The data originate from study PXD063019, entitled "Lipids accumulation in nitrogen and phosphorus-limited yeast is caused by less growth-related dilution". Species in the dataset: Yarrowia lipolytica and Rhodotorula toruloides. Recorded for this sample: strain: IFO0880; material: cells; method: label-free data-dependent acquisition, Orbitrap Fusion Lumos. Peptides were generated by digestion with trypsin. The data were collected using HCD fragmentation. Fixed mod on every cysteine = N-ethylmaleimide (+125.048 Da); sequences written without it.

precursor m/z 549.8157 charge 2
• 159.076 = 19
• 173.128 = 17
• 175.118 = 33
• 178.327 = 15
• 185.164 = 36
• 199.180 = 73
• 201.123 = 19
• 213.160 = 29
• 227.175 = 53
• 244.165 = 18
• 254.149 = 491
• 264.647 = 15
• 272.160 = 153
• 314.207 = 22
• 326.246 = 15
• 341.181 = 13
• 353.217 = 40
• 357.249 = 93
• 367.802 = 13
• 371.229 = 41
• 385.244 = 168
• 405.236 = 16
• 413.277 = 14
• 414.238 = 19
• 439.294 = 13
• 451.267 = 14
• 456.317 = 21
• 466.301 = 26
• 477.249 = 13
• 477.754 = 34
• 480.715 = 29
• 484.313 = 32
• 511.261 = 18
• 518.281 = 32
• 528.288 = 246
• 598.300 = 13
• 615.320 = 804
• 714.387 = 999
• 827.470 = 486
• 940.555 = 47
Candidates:
- ASIIVSPQQR [high]
Modified residues: none
Formula: C47H83N15O15
Monoisotopic mass: 1097.6193 Da
Matched intensity: 93%
Bond coverage: 6 of 9
Measured neutral mass: 1097.617 Da
Annotation: 159.076 [b(2)], 173.128 [internal-SI-CO], 175.118 [y(1)], 185.164 [internal-IV-CO], 199.180 [internal-II-CO], 201.123 [internal-SI], 213.160 [internal-IV], 227.175 [internal-II], 244.165 [a(3)], 254.149 [b(3)-H2O], 272.160 [b(3)], 314.207 [internal-SII], 326.246 [internal-IIV], 357.249 [a(4)], 385.244 [b(4)], 405.236 [y(7)-H2O++], 413.277 [internal-SIIV], 414.238 [y(7)++], 456.317 [a(5)], 466.301 [b(5)-H2O], 484.313 [b(5)], 511.261 [y(4)-NH3], 528.288 [y(4)], 615.320 [y(5)], 714.387 [y(6)], 827.470 [y(7)], 940.555 [y(8)]